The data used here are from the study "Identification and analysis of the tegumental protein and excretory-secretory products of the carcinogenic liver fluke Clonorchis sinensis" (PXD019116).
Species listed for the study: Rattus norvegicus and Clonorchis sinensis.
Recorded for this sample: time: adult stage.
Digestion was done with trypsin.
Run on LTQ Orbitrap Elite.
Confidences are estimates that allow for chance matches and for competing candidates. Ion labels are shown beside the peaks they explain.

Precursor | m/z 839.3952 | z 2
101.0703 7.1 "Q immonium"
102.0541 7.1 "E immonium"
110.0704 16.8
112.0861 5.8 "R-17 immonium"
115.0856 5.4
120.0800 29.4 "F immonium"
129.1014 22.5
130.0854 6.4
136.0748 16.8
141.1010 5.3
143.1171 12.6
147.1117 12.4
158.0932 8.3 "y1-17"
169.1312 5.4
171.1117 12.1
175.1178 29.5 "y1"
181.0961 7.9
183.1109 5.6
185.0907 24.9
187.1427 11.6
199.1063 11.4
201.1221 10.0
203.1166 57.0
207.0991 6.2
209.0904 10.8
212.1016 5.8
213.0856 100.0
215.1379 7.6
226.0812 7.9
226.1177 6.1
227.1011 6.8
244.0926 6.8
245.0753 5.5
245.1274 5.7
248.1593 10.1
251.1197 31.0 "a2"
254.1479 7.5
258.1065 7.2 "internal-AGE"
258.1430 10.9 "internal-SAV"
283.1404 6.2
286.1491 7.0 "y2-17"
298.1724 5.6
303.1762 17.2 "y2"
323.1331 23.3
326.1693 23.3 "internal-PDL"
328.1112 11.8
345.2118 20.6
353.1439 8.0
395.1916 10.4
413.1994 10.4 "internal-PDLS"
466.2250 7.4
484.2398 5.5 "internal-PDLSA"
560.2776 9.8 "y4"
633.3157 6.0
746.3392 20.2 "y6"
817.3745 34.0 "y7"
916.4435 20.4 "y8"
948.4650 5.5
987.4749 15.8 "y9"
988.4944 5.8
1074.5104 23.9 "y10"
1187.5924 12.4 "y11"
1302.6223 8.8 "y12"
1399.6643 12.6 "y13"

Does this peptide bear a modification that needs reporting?
None to report.

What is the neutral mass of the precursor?
1676.776 Da [(m/z − 1.00728) × 2].

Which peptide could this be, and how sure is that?
FMPDLSAVAGEQEQR
ID confidence: high, 99%
Next best: none close

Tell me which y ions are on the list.
y1, y2, y4, y6, y7, y8, y9, y10, y11, y12 and y13.

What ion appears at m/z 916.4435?
At m/z 916.4435: y8, corresponding to the last 8 residues (VAGEQEQR), charge 1+.

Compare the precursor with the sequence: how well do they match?
The mass error is -4.2 ppm, as the calculated m/z is 839.3987.